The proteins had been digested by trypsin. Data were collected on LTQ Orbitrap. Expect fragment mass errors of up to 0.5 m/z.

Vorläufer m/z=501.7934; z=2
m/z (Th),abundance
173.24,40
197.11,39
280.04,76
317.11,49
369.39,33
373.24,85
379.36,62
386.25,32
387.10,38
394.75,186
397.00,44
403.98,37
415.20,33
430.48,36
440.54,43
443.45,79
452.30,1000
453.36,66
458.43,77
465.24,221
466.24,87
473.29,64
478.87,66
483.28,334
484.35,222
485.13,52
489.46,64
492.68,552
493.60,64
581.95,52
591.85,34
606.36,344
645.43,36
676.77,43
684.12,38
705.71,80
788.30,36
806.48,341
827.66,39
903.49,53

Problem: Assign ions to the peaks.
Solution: 606.36 y(5), 705.71 y(6) +V, 806.48 y(7) +T, 403.98 y(7)^2, 903.49 y(8) +P, 452.30 y(8)^2, 197.11 b(2) +VP, 394.75 y(7)-18^2, 280.04 b(3)-18, 379.36 b(4)-18, 492.68 precursor-18^2

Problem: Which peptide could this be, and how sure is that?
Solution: VPTVNGIFR
ID confidence: 99%